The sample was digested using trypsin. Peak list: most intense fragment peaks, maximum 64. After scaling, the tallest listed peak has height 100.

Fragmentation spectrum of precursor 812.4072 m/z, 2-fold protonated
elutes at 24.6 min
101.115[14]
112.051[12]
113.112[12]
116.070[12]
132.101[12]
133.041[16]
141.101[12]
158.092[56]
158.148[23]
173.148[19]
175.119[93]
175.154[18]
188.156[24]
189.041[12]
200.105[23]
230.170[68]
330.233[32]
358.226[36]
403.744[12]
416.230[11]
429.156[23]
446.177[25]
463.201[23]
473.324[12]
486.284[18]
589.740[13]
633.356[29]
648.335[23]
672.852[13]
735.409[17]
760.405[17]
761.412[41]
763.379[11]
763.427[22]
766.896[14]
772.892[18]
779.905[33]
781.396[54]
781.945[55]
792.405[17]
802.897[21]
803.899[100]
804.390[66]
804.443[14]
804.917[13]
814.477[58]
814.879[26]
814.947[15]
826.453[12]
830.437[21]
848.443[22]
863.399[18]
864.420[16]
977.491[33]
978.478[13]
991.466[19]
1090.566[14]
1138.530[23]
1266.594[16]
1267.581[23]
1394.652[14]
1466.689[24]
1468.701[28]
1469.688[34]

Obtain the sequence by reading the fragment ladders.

The precursor at m/z 812.4072 with charge 2+ has a neutral mass of 1622.800 Da.

y series | from C-terminus | start H2O + H+ (19.018):
y1 175.119: +156.101 = R
y3 463.201: +288.082 = maybe C(+57.02) + Q; order not shown
y ion 863.399: +400.198 = a gap, left open
y ion 991.466: +128.067 = Q
y ion 1138.530: +147.064 = F
y ion 1266.594: +128.064 = maybe Q, or A + G; order not shown
What is left from the last y ion to MH+: 357.21 = Q with the terminal +229.16

b series read N-terminus first; origin at a proton (1.007):
b1 358.226: +357.219 = Q with the terminal +229.16
b ion 486.284: +128.058 = maybe Q, or A + G; order not shown
b ion 633.356: +147.072 = F
b ion 761.412: +128.056 = Q
b ion 848.443: +87.031 = S
b ion 977.491: +129.048 = E
b ion 1090.566: +113.075 = L/I

Across the two ladders, b 1090.566 to the complement of y 463.201: 71.05 = A

That gives (+229.16)-Q[128.058 Da]FQSELA[288.082 Da]R; these steps do not settle the rest. Read L as L or I.

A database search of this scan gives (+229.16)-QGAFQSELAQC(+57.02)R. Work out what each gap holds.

128.058 Da is GA, whose residues add up to 128.059.
288.082 Da is QC(+57.02), whose residues add up to 288.089.
The whole peptide comes to 1622.804 Da, against 1622.800 measured.

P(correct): 0.99
Interpreted peaks:
133.041,imm C(cam)
158.092,y1-NH3
175.119,y1
230.170,tag ion
330.233,a1
358.226,b1
446.177,y3-NH3
463.201,y3
486.284,b3
633.356,b4
761.412,b5
803.899,p-NH3++
830.437,b6-H2O
848.443,b6
863.399,y7
977.491,b7
991.466,y8
1090.566,b8
1138.530,y9
1266.594,y11